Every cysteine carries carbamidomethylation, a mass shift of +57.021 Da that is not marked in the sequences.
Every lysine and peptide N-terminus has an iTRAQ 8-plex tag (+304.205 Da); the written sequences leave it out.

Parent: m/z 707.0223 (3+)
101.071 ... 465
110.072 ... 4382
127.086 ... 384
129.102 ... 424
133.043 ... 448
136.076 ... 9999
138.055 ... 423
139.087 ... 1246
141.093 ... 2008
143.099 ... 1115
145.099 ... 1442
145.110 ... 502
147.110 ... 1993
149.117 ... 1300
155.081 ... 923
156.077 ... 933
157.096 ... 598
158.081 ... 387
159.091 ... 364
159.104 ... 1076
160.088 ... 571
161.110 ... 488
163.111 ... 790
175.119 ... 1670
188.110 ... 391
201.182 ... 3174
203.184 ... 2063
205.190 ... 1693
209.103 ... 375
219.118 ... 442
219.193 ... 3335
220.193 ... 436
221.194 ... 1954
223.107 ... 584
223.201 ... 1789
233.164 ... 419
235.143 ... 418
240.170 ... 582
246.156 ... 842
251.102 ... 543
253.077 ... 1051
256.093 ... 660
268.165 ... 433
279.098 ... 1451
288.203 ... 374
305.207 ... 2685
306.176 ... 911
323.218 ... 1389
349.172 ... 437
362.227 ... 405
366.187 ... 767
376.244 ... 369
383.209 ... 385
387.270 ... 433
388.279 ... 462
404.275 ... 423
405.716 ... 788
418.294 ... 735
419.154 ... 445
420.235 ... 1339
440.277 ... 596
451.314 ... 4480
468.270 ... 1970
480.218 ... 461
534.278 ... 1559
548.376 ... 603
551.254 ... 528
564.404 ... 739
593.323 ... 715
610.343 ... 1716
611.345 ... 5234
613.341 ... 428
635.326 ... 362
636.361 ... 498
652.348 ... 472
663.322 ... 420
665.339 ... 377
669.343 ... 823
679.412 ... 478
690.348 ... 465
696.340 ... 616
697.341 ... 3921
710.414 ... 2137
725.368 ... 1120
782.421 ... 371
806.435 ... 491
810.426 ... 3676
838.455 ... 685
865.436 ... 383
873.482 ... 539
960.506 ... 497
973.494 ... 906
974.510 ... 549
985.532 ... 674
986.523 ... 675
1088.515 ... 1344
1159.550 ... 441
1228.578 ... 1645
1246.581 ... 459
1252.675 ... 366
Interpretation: DNYIYDASYVCK (confidence 0.99)
Modifications: only the fixed ones
Calculated mass: 2118.0553 Da
Precursor mass error: -4.8 ppm
Share of listed intensity explained: 36%
Backbone bonds with an ion: 11 of 11
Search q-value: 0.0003
Source protein: Uncharacterized protein (C7M84_024342, A0A3R7QXX3)
Measured neutral mass: 2118.045 Da
Residues whose order the peaks leave open: none
Labelled peaks:
451.314: y1
611.345: y2
306.176: y2^2
710.414: y3
873.482: y4
960.506: y5
420.235: b1
534.278: b2
697.341: b3
810.426: b4
973.494: b5
1088.515: b6
1159.550: b7
1246.581: b8
1228.578: b8-H2O
669.343: a3
133.043: Imm-C(cam)
136.076: Imm-Y

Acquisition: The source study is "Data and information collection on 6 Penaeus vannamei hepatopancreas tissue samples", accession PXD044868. Sample source (organism): Penaeus vannamei. Recorded for this sample: material: hepatopancreas; treatment: white spot syndrome virus infection; time: 12 h post infection. The digestion used trypsin. The mass spectrometer used for acquisition was Q Exactive HF.